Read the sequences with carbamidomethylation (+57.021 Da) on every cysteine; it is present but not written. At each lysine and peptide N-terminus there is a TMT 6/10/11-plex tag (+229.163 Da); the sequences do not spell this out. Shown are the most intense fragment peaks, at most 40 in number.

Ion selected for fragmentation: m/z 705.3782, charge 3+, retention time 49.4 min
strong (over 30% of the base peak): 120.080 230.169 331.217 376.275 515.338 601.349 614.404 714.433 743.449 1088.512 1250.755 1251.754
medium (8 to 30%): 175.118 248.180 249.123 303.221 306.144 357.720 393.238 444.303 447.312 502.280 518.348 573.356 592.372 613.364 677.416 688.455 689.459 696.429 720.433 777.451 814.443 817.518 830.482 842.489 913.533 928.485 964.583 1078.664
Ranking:
- SAGGVLAGALCNSNPELVR, probability 99%
Modifications: only the fixed ones
Chemical formula: C86[13C]4H153N26[15N]O29S
Monoisotopic mass: 2113.1153 Da
Precursor error: -1.2 ppm
Intensity explained: 37%
Backbone bonds with an ion: 10 of 18
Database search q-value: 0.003
Protein's organism: Homo sapiens
Neutral mass: 2113.113 Da
Order not shown by the fragments: S1-G4, A7-G8, S13-N14, P15-V18
Matched peaks: 175.12 -> y1 | 230.17 -> tag ion | 502.28 -> b4 | 573.36 -> a5 | 601.35 -> b5 | 613.36 -> y5 | 696.43 -> b6-H2O | 714.43 -> b6 | 814.44 -> y7 | 842.49 -> b8 | 913.53 -> b9 | 928.49 -> y8 | 1088.51 -> y9

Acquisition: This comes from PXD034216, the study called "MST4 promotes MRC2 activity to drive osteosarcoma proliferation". Sample from Homo sapiens. Experimental condition: strain: SaOS-2; material: osteosarcoma cells; tmt mix: MST4 overexpression and empty vector control, three replicates each. Protein digestion was performed with trypsin. MS/MS on Orbitrap Fusion, fragmentation by HCD.